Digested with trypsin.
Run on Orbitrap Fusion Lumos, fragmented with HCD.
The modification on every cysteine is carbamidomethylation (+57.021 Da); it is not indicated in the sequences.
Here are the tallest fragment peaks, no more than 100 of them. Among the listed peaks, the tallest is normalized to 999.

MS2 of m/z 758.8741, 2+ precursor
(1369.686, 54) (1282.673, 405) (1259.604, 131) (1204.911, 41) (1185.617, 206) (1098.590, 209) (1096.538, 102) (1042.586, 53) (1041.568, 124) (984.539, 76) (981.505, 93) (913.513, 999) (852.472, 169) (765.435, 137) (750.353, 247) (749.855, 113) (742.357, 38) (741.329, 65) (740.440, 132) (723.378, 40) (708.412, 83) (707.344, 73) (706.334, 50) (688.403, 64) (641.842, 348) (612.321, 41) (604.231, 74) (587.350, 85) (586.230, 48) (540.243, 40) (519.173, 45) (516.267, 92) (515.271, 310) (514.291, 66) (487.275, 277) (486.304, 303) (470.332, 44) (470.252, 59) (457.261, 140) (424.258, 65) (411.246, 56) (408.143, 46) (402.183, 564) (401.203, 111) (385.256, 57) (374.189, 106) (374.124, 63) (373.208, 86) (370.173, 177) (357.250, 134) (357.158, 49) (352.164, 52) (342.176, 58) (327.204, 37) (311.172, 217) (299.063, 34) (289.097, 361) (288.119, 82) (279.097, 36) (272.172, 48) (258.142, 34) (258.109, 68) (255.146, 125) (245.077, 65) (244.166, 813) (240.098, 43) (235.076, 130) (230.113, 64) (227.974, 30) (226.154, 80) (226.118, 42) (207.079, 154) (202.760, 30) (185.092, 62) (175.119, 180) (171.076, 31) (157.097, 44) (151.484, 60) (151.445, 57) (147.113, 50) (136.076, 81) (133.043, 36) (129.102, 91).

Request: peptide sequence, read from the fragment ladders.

In neutral form, the 2+ precursor at m/z 758.8741 has a mass of 1515.734 Da.

y series, read from the C-terminus, beginning at water plus a proton (19.018):
y1 175.119: +156.101 = R
y? 486.304: +311.185 = a gap of unknown composition
y? 587.350: +101.046 = T
y? 688.403: +101.053 = T
y? 913.513: +225.110 = a gap that could be P + Q
y? 984.539: +71.026 = A
y? 1041.568: +57.029 = G
y? 1098.590: +57.022 = G
y? 1185.617: +87.027 = S
y? 1282.673: +97.056 = P
y? 1369.686: +87.013 = S
From the last y ion to the whole peptide (MH+): 147.05 = M(+15.99)

The b series goes from the N-terminus, and its starting value is a proton (1.007):
b2 235.076: +234.069 = a gap that could be M(+15.99) + S
b? 604.231: +369.155 = a gap of unknown composition

The steps fix M[Oxidation]SPSGGA<225.110>TT<311.185>R, where a mass stands for residues that they leave open.

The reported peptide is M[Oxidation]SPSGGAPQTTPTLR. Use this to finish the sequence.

225.110: PQ, 225.111 by calculation
311.185: PTL, 311.185 by calculation
Peptide mass: 1515.735 Da (calculated).

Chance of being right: 99%
Ions assigned: 171.08 = b2-64; 175.12 = y1; 207.08 = a2; 226.12 = internal GAP; 235.08 = b2; 370.17 = internal PSGGA; 401.20 = internal TTPT; 457.26 = y8^2; 486.30 = y4; 540.24 = b7-64; 586.23 = b7-18; 587.35 = y5; 604.23 = b7; 641.84 = y13^2; 688.40 = y6; 749.86 = p-18^2; 750.35 = p-17^2; 913.51 = y8; 984.54 = y9; 1041.57 = y10; 1098.59 = y11; 1185.62 = y12; 1282.67 = y13; 1369.69 = y14